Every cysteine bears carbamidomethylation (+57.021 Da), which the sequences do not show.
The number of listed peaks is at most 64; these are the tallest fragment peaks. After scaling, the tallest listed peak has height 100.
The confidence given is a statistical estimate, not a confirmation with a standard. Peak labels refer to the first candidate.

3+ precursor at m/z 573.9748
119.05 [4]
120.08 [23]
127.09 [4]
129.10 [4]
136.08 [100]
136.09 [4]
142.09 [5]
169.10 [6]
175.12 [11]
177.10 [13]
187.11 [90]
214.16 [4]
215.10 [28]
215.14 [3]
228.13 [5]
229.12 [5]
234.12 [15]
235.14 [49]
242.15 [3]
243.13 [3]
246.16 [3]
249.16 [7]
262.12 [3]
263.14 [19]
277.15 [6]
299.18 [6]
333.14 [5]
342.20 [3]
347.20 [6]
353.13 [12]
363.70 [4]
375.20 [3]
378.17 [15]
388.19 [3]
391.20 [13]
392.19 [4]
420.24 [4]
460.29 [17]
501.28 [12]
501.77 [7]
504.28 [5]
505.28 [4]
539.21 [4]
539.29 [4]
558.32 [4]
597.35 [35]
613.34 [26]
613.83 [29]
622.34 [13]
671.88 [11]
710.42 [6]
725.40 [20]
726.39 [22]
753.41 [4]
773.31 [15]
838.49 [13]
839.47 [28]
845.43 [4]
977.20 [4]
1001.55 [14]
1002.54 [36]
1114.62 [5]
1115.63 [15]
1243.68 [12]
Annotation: 175.12 [y1], 246.16 [y2], 347.20 [y3], 460.29 [y4], 597.35 [y5], 299.18 [y5^2], 726.39 [y6], 363.70 [y6^2], 839.47 [y7], 420.24 [y7^2], 1002.54 [y8], 501.77 [y8^2], 1115.63 [y9], 558.32 [y9^2], 1243.68 [y10], 622.34 [y10^2], 671.88 [y11^2], 753.41 [y12^2], 215.10 [b2], 378.17 [b3], 613.34 [y10-H2O^2], 613.83 [y10-NH3^2], 187.11 [a2], 214.16 [internal QL-CO], 215.14 [internal LT], 228.13 [internal VQ], 235.14 [internal VY-CO], 242.15 [internal QL], 243.13 [internal LQ(+0.98)], 249.16 [internal LY-CO], 263.14 [internal VY], 277.15 [internal LY], 391.20 [internal YVQ], 504.28 [internal YVQL], 136.08 [Y immonium]
Leading candidate: DVYVQLYLQ(+0.98)HLTAR
Conf.: 0.99
Molecular formula: C79H122N20O23 | Error: +2.0 ppm | Bond coverage: 12 of 13 | Protein's organism: Homo sapiens | Precursor neutral mass: 1718.903 Da | Residues the ladder does not order: D1-V2

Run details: Derived from Homo sapiens. Enzyme: trypsin. Fragmentation was done with HCD.